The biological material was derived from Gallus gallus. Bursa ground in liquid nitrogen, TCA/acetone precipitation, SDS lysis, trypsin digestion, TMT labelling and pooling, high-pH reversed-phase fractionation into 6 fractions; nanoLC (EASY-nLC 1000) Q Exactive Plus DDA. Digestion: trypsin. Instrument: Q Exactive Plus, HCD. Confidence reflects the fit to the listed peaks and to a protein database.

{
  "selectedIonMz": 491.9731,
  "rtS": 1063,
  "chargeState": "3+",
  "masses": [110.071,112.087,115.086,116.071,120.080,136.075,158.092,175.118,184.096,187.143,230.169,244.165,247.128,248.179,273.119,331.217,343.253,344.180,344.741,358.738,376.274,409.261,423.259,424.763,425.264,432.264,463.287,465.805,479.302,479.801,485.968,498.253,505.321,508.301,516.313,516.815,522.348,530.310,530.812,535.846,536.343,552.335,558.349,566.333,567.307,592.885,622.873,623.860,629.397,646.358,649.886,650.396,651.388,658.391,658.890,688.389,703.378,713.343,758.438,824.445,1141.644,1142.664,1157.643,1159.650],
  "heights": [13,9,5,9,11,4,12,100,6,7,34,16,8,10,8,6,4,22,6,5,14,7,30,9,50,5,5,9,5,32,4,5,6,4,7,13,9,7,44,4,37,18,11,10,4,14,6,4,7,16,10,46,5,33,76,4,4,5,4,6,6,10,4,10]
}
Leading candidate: [+229.1629]-EK[+229.1629]EILIDR
Match confidence: 0.90
Competing matches: [+229.1629]-EK[+229.1629]ELLIDR (0.10)
Calculated monoisotopic mass: 1472.8968 Da
Share of listed intensity explained: 40%
Precursor neutral mass: 1472.897 Da
Residues whose order the peaks leave open: none
Labelled peaks under the best match: 175.12 = y1 | 650.40 = b7++ | 536.34 = b5++ | 230.17 = intact tag | 479.80 = b4++ | 423.26 = b3++ | 592.89 = b6++ | 158.09 = y1-NH3 | 558.35 = y7++ | 112.09 = imm(R-NH3) | 273.12 = y2-NH3 | 629.40 = y5 | 516.31 = y4 | 331.22 = a1 | 358.74 = b2++ | 758.44 = y6 | 485.97 = precursor-H2O+++